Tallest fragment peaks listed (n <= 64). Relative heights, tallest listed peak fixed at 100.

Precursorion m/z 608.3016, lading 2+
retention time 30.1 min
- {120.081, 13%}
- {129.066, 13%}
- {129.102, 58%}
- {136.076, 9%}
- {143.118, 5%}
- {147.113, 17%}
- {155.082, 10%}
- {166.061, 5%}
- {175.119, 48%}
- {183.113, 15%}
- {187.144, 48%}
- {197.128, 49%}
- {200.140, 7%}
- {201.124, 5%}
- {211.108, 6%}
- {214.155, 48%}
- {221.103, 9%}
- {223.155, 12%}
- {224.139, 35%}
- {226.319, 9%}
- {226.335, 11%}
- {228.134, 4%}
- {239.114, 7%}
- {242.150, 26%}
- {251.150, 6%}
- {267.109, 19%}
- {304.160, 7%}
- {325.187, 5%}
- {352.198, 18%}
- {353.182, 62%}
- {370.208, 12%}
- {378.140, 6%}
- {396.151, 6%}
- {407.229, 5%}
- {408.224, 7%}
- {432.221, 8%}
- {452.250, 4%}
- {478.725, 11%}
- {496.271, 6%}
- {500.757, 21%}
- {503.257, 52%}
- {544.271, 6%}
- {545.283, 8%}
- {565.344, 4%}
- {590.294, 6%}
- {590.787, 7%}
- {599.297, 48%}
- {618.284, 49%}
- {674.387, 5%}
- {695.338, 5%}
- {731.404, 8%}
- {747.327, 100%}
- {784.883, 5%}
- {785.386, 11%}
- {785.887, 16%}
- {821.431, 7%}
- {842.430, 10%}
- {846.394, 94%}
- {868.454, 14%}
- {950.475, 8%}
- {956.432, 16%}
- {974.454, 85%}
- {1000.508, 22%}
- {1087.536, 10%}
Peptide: QLQVEDAQER
Estimated confidence: 99%
Elemental formula: C49H82N16O20 | Monoisotopic mass: 1214.5891 Da | Mass error: -0.4 ppm | Matched intensity: 58% | Bonds covered: 9 of 9 | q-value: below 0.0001 | Neutral mass: 1214.589 Da | Residues the ladder does not order: none
Peak annotations:
| m/z | ion |
|---|---|
| 175.119 | y1+ |
| 304.160 | y2+ |
| 432.221 | y3+ |
| 503.257 | y4+ |
| 618.284 | y5+ |
| 747.327 | y6+ |
| 846.394 | y7+ |
| 974.454 | y8+ |
| 1087.536 | y9+ |
| 544.271 | y9++ |
| 242.150 | b2+ |
| 370.208 | b3+ |
| 478.725 | y8-H2O++ |
| 224.139 | b2-H2O+ |
| 352.198 | b3-H2O+ |
| 353.182 | b3-NH3+ |
| 452.250 | b4-NH3+ |
| 695.338 | b6-H2O+ |
| 214.155 | a2+ |
| 599.297 | precursor-H2O++ |
| 200.140 | internal-QV-CO |
| 228.134 | internal-QV |

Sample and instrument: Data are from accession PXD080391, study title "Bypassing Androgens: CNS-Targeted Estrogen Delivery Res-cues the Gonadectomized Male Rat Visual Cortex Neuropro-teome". The sample analysed here came from Rattus norvegicus. Sample conditions: strain: Brown Norway; material: visual cortex; treatment: orchiectomy. Digestion protease: trypsin. The measurements were made on Orbitrap Exploris 480.